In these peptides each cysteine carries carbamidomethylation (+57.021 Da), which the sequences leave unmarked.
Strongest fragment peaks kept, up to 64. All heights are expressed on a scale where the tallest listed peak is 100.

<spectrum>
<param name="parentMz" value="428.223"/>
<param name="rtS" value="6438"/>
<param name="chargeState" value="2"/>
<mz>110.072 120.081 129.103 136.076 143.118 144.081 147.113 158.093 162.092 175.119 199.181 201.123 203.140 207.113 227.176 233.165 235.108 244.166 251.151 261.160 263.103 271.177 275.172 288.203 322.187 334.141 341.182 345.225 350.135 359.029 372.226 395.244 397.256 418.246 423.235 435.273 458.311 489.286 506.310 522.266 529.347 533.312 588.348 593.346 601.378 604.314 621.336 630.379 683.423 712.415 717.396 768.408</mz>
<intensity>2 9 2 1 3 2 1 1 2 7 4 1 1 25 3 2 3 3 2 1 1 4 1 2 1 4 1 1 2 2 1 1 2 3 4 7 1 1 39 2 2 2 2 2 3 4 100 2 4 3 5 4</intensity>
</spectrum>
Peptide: SFDAFLR (0.99)
Modifications: none
Formula: C40H58N10O11
Explained intensity: 76%
Backbone bonds with an ion: 6 of 6
From protein: NPL4 family protein (BN1205_018790, B9PI69)
Protein positions: 145-151
Protein's organism: Toxoplasma gondii
Order taken from the database: none
Identified fragments:
| m/z | ion |
|---|---|
| 120.081 | Imm-F |
| 158.093 | y1-NH3 |
| 175.119 | y1 |
| 207.113 | a2 |
| 233.165 | internal FL-CO |
| 235.108 | b2 |
| 261.160 | internal FL |
| 263.103 | internal FD |
| 271.177 | y2-NH3 |
| 288.203 | y2 |
| 334.141 | internal FDA |
| 350.135 | b3 |
| 418.246 | y3-NH3 |
| 435.273 | y3 |
| 489.286 | y4-NH3 |
| 506.310 | y4 |
| 604.314 | y5-NH3 |
| 621.336 | y5 |
| 768.408 | y6 |

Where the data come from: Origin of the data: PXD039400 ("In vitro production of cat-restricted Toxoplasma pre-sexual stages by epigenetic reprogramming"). Organisms in this study: Homo sapiens and Toxoplasma gondii RH. Digestion: trypsin. These spectra were measured on Q Exactive HF.